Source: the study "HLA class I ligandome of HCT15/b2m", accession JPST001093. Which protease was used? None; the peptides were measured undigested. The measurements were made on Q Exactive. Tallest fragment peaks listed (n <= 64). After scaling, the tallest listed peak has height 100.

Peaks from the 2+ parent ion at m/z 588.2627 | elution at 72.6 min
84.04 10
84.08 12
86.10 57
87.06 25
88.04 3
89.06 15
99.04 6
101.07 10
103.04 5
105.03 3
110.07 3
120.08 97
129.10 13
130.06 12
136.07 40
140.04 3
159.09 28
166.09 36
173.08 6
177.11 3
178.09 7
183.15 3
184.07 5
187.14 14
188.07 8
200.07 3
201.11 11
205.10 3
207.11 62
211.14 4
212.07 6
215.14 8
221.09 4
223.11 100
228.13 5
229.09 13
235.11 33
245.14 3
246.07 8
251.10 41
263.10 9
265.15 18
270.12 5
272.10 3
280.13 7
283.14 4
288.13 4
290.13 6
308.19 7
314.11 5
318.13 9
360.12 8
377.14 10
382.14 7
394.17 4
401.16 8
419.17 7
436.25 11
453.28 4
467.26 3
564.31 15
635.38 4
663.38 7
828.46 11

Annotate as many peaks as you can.
86.10 Imm-L/I, 87.06 Imm-N, 120.08 Imm-F, 136.07 Imm-Y, 159.09 Imm-W, 166.09 y1+, 187.14 internal TI-CO, 215.14 internal TI, 223.11 a2+, 228.13 internal IN, 229.09 internal NN, 251.10 b2+, 263.10 y2-NH3+, 270.12 internal WT-H2O, 280.13 y2+, 288.13 internal WT, 290.13 internal MW-CO, 318.13 internal MW, 377.14 y3-NH3+, 382.14 b3+, 394.17 y3+, 401.16 internal MWT-H2O, 419.17 internal MWT

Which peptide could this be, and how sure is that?
* SYMWTINNF (prob. 0.99)

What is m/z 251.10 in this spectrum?
m/z 251.10 is assigned as b2+, that is, the first 2 residues (SY), charge 1+.

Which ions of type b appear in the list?
b2 and b3.